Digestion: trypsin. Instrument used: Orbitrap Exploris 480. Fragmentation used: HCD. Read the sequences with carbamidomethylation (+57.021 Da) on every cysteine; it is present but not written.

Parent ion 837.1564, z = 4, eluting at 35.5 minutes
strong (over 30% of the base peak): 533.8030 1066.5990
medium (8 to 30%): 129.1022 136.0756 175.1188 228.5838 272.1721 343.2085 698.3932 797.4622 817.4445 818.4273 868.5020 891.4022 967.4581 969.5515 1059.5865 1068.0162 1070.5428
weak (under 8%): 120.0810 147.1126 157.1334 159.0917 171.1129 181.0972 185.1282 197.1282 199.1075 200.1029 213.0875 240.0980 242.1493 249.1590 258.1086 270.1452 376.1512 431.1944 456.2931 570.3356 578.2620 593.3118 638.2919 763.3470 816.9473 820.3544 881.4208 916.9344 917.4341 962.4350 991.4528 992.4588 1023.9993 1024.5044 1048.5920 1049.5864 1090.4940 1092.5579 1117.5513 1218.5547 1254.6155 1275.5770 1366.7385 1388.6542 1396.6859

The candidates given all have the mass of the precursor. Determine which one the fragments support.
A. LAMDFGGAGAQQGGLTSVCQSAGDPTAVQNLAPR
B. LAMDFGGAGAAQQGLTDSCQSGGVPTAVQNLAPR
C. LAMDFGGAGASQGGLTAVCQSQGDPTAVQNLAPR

LAMDFGGAGAAQQGLTDSCQSGGVPTAVQNLAPR, labeled B. The matched b and y ions number 17 for A, 22 for B and 17 for C.

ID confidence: very high
Fragment annotation:
120.0810: Imm-F
157.1334: a2
171.1129: internal-GL
175.1188: y1
181.0972: internal-PT-H2O
185.1282: b2
197.1282: internal-VP
199.1075: internal-PT
200.1029: internal-AQ
270.1452: internal-PTA
272.1721: y2
343.2085: y3
431.1944: b4
456.2931: y4
533.8030: y10++
570.3356: y5
578.2620: b5
698.3932: y6
763.3470: b8
797.4622: y7
868.5020: y8
891.4022: b10
962.4350: b11
969.5515: y9
1048.5920: y10-H2O
1049.5864: y10-H2O isotope
1066.5990: y10
1090.4940: b12
1218.5547: b13
1254.6155: y25-H2O++
1275.5770: b14
1366.7385: y14
1388.6542: b15